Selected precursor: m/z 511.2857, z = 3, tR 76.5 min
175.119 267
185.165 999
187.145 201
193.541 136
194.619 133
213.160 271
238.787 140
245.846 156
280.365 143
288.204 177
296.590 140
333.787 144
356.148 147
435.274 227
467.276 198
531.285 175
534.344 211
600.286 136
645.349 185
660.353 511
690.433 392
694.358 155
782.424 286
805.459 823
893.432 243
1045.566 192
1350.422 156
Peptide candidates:
1. VIAADEKDGVVFIR (prob. 99%)
Modifications: none; Molecular formula: C69H114N18O21; Theoretical neutral mass: 1530.8406 Da; Precursor mass error: -3.5 ppm; Intensity explained: 61%; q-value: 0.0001; From protein: Dermatan-sulfate epimerase (Dse, Q8BLI4); Protein's organism: Mus musculus; Stretches of unproven order: V1-I2, A3-E6, G9-V10
Peak identities:
* 185.165 = a2
* 805.459 = y7
* 660.353 = y12++
* 690.433 = y6
* 213.160 = b2
* 175.119 = y1
* 435.274 = y3
* 534.344 = y4
* 467.276 = y8++
* 1045.566 = y9-NH3
* 288.204 = y2

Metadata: Organism of origin: Mus musculus. Enzymatic digestion was performed using trypsin. Instrument: Orbitrap Exploris 480, HCD.